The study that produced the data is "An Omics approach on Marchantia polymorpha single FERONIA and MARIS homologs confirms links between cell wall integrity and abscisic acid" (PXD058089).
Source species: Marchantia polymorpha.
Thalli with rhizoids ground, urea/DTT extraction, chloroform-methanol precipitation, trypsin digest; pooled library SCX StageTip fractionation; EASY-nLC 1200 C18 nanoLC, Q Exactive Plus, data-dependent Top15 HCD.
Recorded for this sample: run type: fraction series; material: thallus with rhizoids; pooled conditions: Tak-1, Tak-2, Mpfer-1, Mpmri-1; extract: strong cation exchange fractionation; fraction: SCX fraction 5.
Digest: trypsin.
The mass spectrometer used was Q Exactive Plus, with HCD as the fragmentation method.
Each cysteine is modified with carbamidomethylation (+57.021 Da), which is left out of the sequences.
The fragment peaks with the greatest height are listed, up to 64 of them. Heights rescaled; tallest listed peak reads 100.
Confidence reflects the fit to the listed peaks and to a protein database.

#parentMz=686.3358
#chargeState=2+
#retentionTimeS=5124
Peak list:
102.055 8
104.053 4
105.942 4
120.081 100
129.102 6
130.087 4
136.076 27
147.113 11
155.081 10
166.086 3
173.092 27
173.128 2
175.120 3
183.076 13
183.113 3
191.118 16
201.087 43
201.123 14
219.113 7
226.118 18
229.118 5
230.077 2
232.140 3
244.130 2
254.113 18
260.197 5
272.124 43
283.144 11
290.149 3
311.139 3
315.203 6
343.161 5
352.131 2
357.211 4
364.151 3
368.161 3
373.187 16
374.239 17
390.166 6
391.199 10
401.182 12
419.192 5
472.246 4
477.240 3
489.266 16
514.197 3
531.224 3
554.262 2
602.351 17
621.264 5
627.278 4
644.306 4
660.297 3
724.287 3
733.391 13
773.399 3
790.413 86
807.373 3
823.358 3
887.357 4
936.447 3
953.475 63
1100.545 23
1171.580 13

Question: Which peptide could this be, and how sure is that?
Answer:
#1 EAAFYGMLDNLK - 99%

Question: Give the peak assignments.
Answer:
- imm(F), 120.081
- y7, 790.413
- y8, 953.475
- b3, 272.124
- b2, 201.087
- imm(Y), 136.076
- a2, 173.092
- y9, 1100.545
- b3-H2O, 254.113
- y5, 602.351
- y3, 374.239
- y4, 489.266
- internal AF-CO, 191.118
- internal LD-CO, 201.123
- b2-H2O, 183.076
- y10, 1171.580
- y6, 733.391
- b4-H2O, 401.182
- y1, 147.113
- internal FY-CO, 283.144
- a4, 391.199
- a1, 102.055
- internal AF, 219.113
- y1-H2O, 129.102
- y2, 260.197
- internal LDN, 343.161
- b4, 419.192
- b6-H2O, 621.264
- internal LD, 229.118
- imm(M), 104.053
- y3-NH3, 357.211
- y1-NH3, 130.087
- internal FY, 311.139
- y8++, 477.240
- y8-NH3, 936.447
- internal AAF, 290.149
- internal FYG, 368.161
- a3, 244.130
- internal DN, 230.077
- internal YGM, 352.131